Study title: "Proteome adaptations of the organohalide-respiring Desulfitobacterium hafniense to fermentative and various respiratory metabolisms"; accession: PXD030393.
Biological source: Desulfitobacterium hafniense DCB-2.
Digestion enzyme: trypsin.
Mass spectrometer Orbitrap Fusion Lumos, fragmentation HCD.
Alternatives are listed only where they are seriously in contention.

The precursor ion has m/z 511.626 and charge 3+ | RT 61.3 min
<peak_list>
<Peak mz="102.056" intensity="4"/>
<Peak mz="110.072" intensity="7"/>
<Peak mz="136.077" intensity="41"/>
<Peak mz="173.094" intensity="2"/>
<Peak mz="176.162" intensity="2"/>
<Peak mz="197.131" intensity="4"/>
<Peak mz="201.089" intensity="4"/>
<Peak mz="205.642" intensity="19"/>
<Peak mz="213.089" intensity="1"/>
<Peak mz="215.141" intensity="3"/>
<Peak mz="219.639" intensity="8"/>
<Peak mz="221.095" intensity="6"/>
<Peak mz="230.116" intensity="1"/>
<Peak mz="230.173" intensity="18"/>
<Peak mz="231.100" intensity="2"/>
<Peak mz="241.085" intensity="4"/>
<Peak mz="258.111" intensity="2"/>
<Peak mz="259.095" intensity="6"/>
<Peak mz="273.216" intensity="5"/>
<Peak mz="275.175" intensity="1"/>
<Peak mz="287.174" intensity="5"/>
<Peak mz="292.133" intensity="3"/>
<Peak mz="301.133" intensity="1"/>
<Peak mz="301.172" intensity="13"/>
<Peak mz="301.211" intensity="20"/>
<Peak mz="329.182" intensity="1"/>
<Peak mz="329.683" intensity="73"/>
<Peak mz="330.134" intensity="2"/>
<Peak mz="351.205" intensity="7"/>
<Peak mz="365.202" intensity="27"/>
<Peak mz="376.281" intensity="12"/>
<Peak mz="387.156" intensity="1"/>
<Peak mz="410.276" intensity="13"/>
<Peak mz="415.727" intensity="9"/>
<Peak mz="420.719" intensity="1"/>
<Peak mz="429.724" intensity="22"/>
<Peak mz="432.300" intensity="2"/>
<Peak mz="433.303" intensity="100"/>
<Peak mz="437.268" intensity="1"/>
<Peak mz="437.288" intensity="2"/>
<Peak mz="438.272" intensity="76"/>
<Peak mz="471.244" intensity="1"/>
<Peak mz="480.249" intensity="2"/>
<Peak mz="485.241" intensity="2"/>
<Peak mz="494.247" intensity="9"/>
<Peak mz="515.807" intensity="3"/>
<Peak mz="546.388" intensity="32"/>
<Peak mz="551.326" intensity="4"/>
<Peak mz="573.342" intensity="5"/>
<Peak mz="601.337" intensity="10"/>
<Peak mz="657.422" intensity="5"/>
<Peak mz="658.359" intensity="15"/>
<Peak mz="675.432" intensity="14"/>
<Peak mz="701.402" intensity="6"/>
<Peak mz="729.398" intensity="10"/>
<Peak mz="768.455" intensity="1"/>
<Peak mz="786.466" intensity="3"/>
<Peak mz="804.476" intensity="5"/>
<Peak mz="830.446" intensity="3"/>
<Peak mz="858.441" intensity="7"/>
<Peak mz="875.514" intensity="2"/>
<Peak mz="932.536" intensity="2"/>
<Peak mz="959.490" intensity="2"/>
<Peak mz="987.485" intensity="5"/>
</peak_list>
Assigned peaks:
376.281	y1
433.303	y2
546.388	y3
675.432	y4
804.476	y5
875.514	y6
932.536	y7
301.211	b1
438.272	b2
219.639	b2(2+)
601.337	b3
301.172	b3(2+)
658.359	b4
329.683	b4(2+)
729.398	b5
365.202	b5(2+)
858.441	b6
429.724	b6(2+)
987.485	b7
494.247	b7(2+)
657.422	y4-H2O
786.466	y5-H2O
420.719	b6-H2O(2+)
485.241	b7-H2O(2+)
273.216	a1
410.276	a2
573.342	a3
701.402	a5
830.446	a6
959.490	a7
173.094	internal-AE-CO
201.089	internal-AE
221.095	internal-YG
231.100	internal-EE-CO
241.085	internal-EE-H2O
258.111	internal-GAE
259.095	internal-EE
292.133	internal-YGA
301.133	internal-HY
330.134	internal-AEE
387.156	internal-GAEE
102.056	immonium E
110.072	immonium H
136.077	immonium Y
230.173	tag ion
Peptide call: (tmt)-AHYGAEEIGK(tmt), 99%
PTMs: a TMT 6/10/11-plex tag on the N-terminus and a TMT 6/10/11-plex tag on K10
Elemental formula: C63[13C]8H111N15[15N]2O20
Theoretical neutral mass: 1531.8400 Da
Share of listed intensity explained: 90%
Species: Desulfitobacterium hafniense
Neutral mass: 1531.856 Da